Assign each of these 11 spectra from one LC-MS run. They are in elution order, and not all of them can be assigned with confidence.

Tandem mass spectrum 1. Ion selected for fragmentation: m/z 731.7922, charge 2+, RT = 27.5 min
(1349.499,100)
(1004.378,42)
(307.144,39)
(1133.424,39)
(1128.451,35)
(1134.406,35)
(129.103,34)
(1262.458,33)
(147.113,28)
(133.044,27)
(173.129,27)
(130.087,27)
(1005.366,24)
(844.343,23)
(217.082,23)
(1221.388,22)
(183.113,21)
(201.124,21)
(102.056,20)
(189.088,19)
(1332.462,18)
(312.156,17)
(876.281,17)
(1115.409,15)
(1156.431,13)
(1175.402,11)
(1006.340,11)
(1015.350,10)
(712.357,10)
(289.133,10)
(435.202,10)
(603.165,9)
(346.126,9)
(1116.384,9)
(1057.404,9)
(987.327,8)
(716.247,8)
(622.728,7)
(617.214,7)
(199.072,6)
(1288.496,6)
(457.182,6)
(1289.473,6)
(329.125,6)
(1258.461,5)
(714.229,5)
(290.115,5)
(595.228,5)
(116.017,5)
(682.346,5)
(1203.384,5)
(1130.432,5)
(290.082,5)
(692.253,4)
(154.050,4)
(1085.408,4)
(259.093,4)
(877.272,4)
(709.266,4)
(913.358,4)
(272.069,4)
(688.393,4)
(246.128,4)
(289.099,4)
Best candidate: no peptide assigned

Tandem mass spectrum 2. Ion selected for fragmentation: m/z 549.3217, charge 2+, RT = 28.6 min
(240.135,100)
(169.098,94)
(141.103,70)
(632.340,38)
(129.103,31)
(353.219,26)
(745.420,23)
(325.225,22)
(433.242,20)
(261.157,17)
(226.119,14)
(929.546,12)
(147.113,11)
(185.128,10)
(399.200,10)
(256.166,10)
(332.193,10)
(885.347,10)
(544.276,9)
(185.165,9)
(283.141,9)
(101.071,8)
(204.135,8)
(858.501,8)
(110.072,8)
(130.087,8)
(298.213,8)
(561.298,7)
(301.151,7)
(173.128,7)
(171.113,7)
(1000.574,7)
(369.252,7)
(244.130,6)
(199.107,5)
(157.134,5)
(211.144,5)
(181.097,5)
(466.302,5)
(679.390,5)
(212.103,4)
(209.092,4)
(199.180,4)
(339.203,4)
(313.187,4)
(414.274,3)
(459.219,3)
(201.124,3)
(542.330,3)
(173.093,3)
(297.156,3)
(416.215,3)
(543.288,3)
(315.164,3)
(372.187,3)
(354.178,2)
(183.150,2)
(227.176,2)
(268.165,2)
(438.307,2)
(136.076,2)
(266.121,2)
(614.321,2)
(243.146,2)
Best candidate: PAALIAQTANK (prob. 90%)
Error: +4.4 ppm | Share of listed intensity explained: 82%
Peak assignments: 101.071 (immonium Q); 129.103 (y1-H2O); 130.087 (y1-NH3); 141.103 (a2); 147.113 (y1); 157.134 (int(AL-CO)); 169.098 (b2); 173.093 (int(TA)); 185.128 (int(AL)); 199.180 (int(LI-CO)); 227.176 (int(LI)); 240.135 (b3); 243.146 (y2-H2O); 244.130 (y2-NH3); 256.166 (int(AAL)); 261.157 (y2); 283.141 (int(AQT-H2O)); 298.213 (int(ALI)); 301.151 (int(AQT)); 313.187 (int(IAQ)); 315.164 (y3-NH3); 325.225 (a4); 332.193 (y3); 353.219 (b4); 369.252 (int(AALI)); 372.187 (int(AQTA)); 416.215 (y4-NH3); 433.242 (y4); 438.307 (a5); 466.302 (b5); 543.288 (y5-H2O); 544.276 (y5-NH3); 561.298 (y5); 614.321 (y6-H2O); 632.340 (y6); 745.420 (y7); 858.501 (y8); 929.546 (y9); 1000.574 (y10)

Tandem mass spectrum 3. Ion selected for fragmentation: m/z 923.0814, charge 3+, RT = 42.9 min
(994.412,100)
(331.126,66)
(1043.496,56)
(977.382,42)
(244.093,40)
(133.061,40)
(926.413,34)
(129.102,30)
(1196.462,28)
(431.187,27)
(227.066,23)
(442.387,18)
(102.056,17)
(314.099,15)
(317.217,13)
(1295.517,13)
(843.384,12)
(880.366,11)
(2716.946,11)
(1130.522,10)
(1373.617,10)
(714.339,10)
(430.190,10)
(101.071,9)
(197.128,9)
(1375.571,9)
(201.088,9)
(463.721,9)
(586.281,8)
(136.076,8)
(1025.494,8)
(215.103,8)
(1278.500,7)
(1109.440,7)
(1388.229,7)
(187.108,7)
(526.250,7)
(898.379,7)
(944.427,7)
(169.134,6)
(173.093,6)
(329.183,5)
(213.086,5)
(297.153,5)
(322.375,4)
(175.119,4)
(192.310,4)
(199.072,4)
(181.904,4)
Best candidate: KAEEQQETVSQDVVSDPVAEENAEN with a sodium ion in place of a proton (+21.982 Da) (unlocalised) (prob. 90%)
Peak assignments: 101.071 (immonium Q); 102.056 (immonium E); 133.061 (y1); 169.134 (int(PV-CO)); 173.093 (int(AE-CO)); 187.108 (int(VS)); 197.128 (int(PV)); 201.088 (int(AE)); 213.086 (int(DP)); 215.103 (int(DV)); 244.093 (y2-H2O); 329.183 (b3); 331.126 (int(SQD)); 430.190 (int(VSQD)); 463.721 (b8-H2O++); 586.281 (b5); 714.339 (b6); 843.384 (b7); 926.413 (b8-H2O); 944.427 (b8); 977.382 (y9-NH3); 994.412 (y9); 1025.494 (b9-H2O); 1043.496 (b9); 1109.440 (y10); 1130.522 (b10); 1196.462 (y11); 1278.500 (y12-NH3); 1295.517 (y12); 1373.617 (b12)

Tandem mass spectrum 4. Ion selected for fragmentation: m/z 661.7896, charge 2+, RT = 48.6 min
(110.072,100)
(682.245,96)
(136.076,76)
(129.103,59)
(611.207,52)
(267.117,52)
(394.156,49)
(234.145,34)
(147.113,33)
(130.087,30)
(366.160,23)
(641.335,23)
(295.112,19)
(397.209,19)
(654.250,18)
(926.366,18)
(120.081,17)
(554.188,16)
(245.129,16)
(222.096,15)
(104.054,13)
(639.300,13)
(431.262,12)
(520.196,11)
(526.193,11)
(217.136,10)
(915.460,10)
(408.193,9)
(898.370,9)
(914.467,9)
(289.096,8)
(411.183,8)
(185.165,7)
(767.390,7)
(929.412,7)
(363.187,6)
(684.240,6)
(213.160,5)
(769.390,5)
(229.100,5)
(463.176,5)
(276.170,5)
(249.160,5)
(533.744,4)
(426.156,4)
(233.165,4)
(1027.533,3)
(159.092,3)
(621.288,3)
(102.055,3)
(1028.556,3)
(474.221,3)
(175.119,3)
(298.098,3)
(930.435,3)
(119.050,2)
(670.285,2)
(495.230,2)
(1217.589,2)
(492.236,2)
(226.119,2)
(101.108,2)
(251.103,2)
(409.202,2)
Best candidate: C(+39.99)LHC(+57.02)GAPFYSK (prob. 75%); else something unlisted (prob. 25%)
Peak assignments: 101.108 (immonium K); 110.072 (immonium H); 120.081 (immonium F); 129.103 (y1-H2O); 130.087 (y1-NH3); 136.076 (immonium Y); 147.113 (y1); 217.136 (int(PF-CO)); 226.119 (int(GAP)); 229.100 (a2); 234.145 (y2); 245.129 (int(PF)); 251.103 (int(YS)); 289.096 (int(C(+57.02)GA)); 298.098 (int(HC(+57.02))); 366.160 (a3); 394.156 (b3); 397.209 (y3); 408.193 (int(PFY)); 411.183 (int(LHC(+57.02))); 426.156 (int(HC(+57.02)GA)); 526.193 (a4); 533.744 (y9++); 554.188 (b4); 611.207 (b5); 641.335 (y5); 654.250 (a6); 682.245 (b6); 769.390 (y7); 898.370 (a8); 926.366 (b8)

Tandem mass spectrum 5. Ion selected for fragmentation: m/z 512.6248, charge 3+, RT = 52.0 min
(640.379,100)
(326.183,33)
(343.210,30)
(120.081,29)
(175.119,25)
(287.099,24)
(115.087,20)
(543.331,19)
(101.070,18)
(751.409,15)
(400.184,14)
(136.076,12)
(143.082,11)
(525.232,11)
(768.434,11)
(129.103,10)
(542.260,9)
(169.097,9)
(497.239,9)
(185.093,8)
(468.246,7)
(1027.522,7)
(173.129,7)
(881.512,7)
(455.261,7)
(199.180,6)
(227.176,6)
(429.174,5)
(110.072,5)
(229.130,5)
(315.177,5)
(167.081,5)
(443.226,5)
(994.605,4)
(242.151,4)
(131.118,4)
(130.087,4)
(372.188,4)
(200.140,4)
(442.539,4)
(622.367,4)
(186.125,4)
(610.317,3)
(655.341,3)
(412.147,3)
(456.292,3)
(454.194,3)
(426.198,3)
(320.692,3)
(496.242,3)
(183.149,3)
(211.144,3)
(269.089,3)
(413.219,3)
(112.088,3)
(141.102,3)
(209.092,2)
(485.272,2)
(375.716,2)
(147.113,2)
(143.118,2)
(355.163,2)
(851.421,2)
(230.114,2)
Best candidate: AAN(+0.98)GNILIQPSIPAR (prob. 95%)
Error: +3.8 ppm | Share of listed intensity explained: 73%
Peak assignments: 101.070 (immonium Q); 112.088 (immonium R-NH3); 115.087 (a2); 141.102 (int(PA-CO)); 143.082 (b2); 167.081 (int(PS-H2O)); 169.097 (int(PA)); 175.119 (y1); 183.149 (int(IP-CO)); 185.093 (int(PS)); 199.180 (int(IL-CO)); 211.144 (int(IP)); 227.176 (int(IL)); 229.130 (y2-NH3); 230.114 (a3); 242.151 (int(IQ)); 287.099 (int(N(+0.98)GN)); 320.692 (y6++); 326.183 (y3-NH3); 343.210 (y3); 375.716 (y7-H2O++); 400.184 (int(N(+0.98)GNI)); 412.147 (b5-NH3); 429.174 (b5); 456.292 (y4); 525.232 (b6-NH3); 542.260 (b6); 543.331 (y5); 622.367 (y6-H2O); 640.379 (y6); 655.341 (b7); 751.409 (b8-NH3); 768.434 (b8); 881.512 (y8); 994.605 (y9)

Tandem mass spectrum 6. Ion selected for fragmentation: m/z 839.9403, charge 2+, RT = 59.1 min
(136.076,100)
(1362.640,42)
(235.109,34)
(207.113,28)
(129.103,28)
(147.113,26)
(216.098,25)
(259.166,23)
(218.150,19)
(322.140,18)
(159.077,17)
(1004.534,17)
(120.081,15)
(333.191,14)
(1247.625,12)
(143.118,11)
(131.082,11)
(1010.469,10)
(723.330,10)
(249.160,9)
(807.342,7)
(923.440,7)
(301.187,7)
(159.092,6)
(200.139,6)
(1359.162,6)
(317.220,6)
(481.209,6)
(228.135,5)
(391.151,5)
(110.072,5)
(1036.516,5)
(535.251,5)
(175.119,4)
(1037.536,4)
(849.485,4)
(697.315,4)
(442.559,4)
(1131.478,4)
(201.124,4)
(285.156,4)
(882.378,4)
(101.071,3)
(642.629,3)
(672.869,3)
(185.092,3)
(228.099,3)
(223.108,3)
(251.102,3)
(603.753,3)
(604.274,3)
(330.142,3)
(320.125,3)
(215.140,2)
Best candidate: SAGINLIVVDAGDDVAK, carrying a sodium ion in place of a proton (+21.982 Da) at an undetermined site (prob. 90%)
Peak assignments: 129.103 (y1-H2O); 131.082 (a2); 147.113 (y1); 159.077 (b2); 200.139 (y2-H2O); 201.124 (y2-NH3); 216.098 (b3); 218.150 (y2); 285.156 (int(GIN)); 317.220 (y3); 1004.534 (b10); 1010.469 (y10); 1247.625 (b13); 1362.640 (b14)

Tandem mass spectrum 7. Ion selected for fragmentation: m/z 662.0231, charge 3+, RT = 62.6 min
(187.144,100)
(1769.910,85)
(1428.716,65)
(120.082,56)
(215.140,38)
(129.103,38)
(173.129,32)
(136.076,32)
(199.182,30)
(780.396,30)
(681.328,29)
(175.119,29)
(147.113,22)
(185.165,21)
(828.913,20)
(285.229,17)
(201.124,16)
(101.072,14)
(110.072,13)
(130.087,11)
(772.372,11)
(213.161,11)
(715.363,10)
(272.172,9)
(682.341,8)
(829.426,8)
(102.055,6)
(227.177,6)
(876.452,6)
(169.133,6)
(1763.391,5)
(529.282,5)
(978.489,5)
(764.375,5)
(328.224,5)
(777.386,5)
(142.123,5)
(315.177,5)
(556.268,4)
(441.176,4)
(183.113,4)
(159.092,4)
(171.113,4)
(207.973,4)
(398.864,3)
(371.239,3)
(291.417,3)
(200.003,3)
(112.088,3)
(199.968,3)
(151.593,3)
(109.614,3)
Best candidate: TIIIDGALNSAIVGQSAYR plus a sodium ion in place of a proton (+21.982 Da), site not determined (prob. 40%); else something unlisted (prob. 60%)
Peak assignments: 101.072 (immonium Q); 112.088 (immonium R-NH3); 136.076 (immonium Y); 175.119 (y1); 185.165 (int(IV-CO)); 187.144 (a2); 199.182 (int(II-CO)); 213.161 (int(IV)); 215.140 (b2); 227.177 (int(II)); 328.224 (b3); 681.328 (y6); 772.372 (y15++); 780.396 (y7); 828.913 (y16++); 876.452 (y8-NH3); 1769.910 (y17)

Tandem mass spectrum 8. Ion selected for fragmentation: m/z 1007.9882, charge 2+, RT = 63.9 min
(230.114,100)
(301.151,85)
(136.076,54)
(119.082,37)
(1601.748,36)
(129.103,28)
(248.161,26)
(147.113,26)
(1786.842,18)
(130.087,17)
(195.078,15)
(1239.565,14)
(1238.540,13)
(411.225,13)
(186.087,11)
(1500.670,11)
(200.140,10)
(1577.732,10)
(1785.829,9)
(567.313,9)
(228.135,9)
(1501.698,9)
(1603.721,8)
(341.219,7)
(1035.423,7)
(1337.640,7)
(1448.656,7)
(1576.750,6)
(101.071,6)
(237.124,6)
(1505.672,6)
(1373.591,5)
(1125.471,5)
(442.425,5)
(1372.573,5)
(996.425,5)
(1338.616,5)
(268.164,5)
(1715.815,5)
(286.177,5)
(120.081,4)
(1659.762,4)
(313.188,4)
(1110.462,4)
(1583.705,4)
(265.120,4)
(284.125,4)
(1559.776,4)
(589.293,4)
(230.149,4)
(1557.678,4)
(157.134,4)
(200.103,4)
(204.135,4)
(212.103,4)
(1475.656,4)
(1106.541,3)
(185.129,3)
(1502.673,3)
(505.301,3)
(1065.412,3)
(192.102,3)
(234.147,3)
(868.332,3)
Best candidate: TQAITYVLEYEDGVYTK plus a sodium ion in place of a proton (+21.982 Da), site not determined (prob. 90%)
Peak assignments: 101.071 (immonium Q); 129.103 (y1-H2O); 130.087 (y1-NH3); 136.076 (immonium Y); 147.113 (y1); 157.134 (int(AI-CO)); 185.129 (int(AI)); 200.103 (int(QA)); 212.103 (b2-H2O); 230.114 (b2); 230.149 (y2-H2O); 237.124 (int(TY-CO)); 248.161 (y2); 265.120 (int(TY)); 268.164 (int(AIT-H2O)); 284.125 (b3-NH3); 286.177 (int(AIT)); 301.151 (b3); 313.188 (int(QAI)); 411.225 (y3); 567.313 (y5); 996.425 (y8); 1125.471 (y9); 1238.540 (y10); 1337.640 (y11); 1448.656 (b12); 1500.670 (y12); 1505.672 (b13); 1583.705 (y13-H2O); 1601.748 (y13)

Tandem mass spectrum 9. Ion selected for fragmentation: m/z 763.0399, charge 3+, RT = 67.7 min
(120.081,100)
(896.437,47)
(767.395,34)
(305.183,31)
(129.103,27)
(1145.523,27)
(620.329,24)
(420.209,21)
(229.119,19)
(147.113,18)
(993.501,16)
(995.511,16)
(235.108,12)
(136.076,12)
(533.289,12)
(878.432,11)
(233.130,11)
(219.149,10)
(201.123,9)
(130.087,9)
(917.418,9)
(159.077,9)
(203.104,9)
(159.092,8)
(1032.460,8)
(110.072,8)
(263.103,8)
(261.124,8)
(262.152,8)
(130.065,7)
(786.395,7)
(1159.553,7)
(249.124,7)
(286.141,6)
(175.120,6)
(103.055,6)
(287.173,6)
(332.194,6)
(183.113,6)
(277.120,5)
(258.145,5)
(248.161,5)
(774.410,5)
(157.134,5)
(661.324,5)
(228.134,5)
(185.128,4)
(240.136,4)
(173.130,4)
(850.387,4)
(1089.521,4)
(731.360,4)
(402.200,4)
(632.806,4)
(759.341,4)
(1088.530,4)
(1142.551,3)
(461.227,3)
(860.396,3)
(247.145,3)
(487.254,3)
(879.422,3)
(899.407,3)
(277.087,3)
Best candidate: LN(+0.98)ASDKETGLDFVEFSLDGTK (prob. 95%)
Error: +3.3 ppm | Share of listed intensity explained: 73%
Peak assignments: 120.081 (immonium F); 129.103 (y1-H2O); 130.087 (y1-NH3); 147.113 (y1); 159.077 (int(AS)); 201.123 (a2); 219.149 (int(FV-CO)); 229.119 (b2); 235.108 (int(FS)); 247.145 (int(FV)); 248.161 (y2); 249.124 (int(EF-CO)); 258.145 (y5-H2O++); 263.103 (int(DF)); 277.120 (int(EF)); 286.141 (int(GLD)); 287.173 (y3-H2O); 305.183 (y3); 402.200 (y4-H2O); 420.209 (y4); 533.289 (y5); 620.329 (y6); 731.360 (a7); 759.341 (b7); 767.395 (y7); 860.396 (b8); 878.432 (y8-H2O); 879.422 (y8-NH3); 896.437 (y8); 899.407 (b9-H2O); 917.418 (b9); 995.511 (y9); 1142.551 (y10); 1145.523 (b11)

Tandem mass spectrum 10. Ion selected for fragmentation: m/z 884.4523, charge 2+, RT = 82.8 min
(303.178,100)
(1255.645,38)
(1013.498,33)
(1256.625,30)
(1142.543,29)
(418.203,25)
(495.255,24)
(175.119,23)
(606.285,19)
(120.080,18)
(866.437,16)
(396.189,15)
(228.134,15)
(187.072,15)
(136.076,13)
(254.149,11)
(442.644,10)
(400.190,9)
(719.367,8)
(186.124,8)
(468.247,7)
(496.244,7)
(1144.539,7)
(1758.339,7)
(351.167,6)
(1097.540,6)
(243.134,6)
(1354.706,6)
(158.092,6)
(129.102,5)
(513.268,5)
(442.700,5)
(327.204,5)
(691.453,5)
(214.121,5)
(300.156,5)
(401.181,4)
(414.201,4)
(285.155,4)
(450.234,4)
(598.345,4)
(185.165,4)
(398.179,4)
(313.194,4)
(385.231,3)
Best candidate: EGLNVIEFFISTN(+0.98)GAR (prob. 99%)
Error: +3.5 ppm | Share of listed intensity explained: 75%
Peak assignments: 120.080 (immonium F); 158.092 (y1-NH3); 175.119 (y1); 186.124 (int(NV-CO)); 187.072 (b2); 214.121 (int(NV)); 228.134 (int(LN)); 243.134 (int(IE)); 285.155 (int(GLN)); 300.156 (b3); 303.178 (y3); 327.204 (int(LNV)); 396.189 (b4-H2O); 401.181 (y4-NH3); 414.201 (b4); 418.203 (y4); 495.255 (b5-H2O); 496.244 (b5-NH3); 513.268 (b5); 606.285 (y6); 719.367 (y7); 866.437 (y8); 1013.498 (y9); 1142.543 (y10); 1255.645 (y11); 1354.706 (y12)

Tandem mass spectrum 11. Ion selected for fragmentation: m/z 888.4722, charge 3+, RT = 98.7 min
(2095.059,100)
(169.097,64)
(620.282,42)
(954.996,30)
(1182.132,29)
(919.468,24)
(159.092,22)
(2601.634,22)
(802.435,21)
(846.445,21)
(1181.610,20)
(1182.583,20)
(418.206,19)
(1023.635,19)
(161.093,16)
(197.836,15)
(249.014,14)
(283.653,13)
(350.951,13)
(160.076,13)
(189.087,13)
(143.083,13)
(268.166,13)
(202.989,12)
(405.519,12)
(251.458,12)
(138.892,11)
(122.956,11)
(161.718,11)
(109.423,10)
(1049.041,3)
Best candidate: TSLPAVWAGGDIVLGASTVILAMGEGR and a sodium ion in place of a proton (+21.982 Da), position not fixed by the fragments (prob. 40%); else something unlisted (prob. 60%)
Peak assignments: 159.092 (immonium W); 161.093 (a2); 169.097 (int(PA)); 189.087 (b2); 268.166 (int(PAV)); 418.206 (y4); 620.282 (y6); 846.445 (y8); 919.468 (y19++); 954.996 (y20++); 1181.610 (y24++); 2095.059 (y21)

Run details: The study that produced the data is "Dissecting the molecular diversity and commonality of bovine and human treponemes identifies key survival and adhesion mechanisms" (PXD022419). Experimental condition: material: cell pellet. The protease here was trypsin. Instrument used: Q Exactive.